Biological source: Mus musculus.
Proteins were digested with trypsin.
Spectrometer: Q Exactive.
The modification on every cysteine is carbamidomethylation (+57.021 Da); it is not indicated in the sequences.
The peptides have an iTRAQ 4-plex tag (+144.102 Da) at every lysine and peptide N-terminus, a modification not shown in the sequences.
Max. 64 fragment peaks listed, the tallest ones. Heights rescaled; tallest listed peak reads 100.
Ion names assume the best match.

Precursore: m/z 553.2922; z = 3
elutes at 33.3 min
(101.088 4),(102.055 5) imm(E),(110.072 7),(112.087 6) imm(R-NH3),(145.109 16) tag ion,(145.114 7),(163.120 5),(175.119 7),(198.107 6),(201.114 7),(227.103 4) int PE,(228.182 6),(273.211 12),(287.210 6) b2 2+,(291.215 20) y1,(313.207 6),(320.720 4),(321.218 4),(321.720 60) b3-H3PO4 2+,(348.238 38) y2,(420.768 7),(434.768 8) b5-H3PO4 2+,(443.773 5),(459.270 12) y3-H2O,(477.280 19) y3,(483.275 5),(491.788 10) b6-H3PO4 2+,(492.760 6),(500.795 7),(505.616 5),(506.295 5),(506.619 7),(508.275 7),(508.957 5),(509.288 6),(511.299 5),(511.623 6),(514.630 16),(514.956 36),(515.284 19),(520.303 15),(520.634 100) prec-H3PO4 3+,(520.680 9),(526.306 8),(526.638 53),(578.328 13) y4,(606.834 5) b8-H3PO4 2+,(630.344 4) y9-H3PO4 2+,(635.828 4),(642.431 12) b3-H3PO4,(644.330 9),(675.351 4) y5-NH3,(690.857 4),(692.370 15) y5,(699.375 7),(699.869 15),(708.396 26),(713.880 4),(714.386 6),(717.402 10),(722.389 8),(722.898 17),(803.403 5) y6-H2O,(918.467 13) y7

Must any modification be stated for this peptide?
Yes, this peptide carries phosphorylation on S3.

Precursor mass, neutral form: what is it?
1656.855 Da; that is (m/z − 1.00728) times 3.

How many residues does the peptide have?
Residue count: 10.

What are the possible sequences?
- RKS(+79.97)PENTEGK, probability 99%

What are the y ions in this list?
y1, y2, y3, y4, y5 and y7.